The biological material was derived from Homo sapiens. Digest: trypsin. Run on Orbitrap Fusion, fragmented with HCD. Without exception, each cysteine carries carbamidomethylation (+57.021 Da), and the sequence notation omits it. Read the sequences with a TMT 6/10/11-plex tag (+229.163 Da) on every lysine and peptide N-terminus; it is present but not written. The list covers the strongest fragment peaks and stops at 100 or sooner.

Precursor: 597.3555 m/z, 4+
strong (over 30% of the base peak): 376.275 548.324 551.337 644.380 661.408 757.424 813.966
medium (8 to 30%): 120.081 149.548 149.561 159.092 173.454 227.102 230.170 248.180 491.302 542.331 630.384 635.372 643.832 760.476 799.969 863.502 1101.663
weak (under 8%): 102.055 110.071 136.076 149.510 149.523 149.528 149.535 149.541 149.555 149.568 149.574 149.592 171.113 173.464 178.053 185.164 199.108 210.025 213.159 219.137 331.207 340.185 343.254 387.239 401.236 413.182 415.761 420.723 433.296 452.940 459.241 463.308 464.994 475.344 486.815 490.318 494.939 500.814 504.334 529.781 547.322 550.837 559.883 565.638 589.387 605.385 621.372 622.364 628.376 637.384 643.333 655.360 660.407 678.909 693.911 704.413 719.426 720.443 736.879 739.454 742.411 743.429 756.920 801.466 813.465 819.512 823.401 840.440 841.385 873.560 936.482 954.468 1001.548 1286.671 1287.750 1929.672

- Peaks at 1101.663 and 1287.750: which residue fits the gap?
  The peaks are 186.087 apart, matching tryptophan (W) with residue mass 186.079.

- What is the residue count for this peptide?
  Length: 15 residues.

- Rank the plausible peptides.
  KNEGLTWPELVIGDK (very high)

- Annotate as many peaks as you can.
  - 102.055: imm(E)
- 159.092: imm(W)
- 171.113: internal GL
- 185.164: internal LV-CO
- 199.108: internal PE-CO
- 213.159: internal LV
- 227.102: internal PE
- 230.170: intact tag
- 331.207: y(4)++
- 340.185: internal PEL
- 376.275: y(1)
- 413.182: internal WPE
- 415.761: b(3)++
- 491.302: y(2)
- 500.814: b(5)++
- 542.331: b(6)-H2O++
- 548.324: y(3)
- 551.337: b(6)++
- 635.372: b(7)-H2O++
- 644.380: b(7)++
- 661.408: y(4)
- 757.424: b(9)++
- 760.476: y(5)
- 813.966: b(10)++
- 863.502: b(11)++
- 873.560: y(6)
- 1101.663: b(6)
- 1287.750: b(7)

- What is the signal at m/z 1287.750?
  At m/z 1287.750: b(7), corresponding to the first 7 residues (KNEGLTW), charge 1+.

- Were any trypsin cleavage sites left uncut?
  Yes, 1; the enzyme did not cut after K1.